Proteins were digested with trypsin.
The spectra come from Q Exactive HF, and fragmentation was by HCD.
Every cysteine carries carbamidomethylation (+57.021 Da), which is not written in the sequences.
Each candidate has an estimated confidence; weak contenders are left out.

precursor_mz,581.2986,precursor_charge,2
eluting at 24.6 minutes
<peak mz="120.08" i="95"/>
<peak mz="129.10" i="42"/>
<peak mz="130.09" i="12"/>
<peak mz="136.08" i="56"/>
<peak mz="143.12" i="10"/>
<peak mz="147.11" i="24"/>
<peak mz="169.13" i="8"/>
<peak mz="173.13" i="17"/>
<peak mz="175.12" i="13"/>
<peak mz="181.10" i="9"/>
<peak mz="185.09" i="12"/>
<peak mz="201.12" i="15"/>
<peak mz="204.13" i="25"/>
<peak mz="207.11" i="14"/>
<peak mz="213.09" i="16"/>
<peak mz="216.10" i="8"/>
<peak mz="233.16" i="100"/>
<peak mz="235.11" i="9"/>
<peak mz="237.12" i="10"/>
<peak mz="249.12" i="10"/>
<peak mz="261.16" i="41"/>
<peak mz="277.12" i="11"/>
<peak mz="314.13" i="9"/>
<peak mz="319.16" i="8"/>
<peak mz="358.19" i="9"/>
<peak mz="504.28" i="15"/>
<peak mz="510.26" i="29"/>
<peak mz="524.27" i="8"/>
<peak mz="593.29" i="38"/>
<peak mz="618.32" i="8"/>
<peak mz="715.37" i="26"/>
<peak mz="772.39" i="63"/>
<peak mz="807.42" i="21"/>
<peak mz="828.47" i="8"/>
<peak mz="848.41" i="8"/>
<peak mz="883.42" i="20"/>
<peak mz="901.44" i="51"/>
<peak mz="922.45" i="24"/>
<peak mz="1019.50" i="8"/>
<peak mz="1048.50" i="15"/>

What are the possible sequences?
- LFEGPNGGSVGK | 99%

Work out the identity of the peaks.
147.11 [y1+], 204.13 [y2+], 504.28 [y6+], 618.32 [y7+], 715.37 [y8+], 358.19 [y8++], 772.39 [y9+], 901.44 [y10+], 1048.50 [y11+], 261.16 [b2+], 129.10 [y1-H2O+], 130.09 [y1-NH3+], 883.42 [y10-H2O+], 233.16 [a2+], 249.12 [int(FE-CO)], 277.12 [int(FE)], 120.08 [F immonium]

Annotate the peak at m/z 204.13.
That peak, m/z 204.13, is y2+: the last 2 residues (GK), charge 1+.

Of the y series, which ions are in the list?
y1, y2, y6, y7, y8, y9, y10 and y11.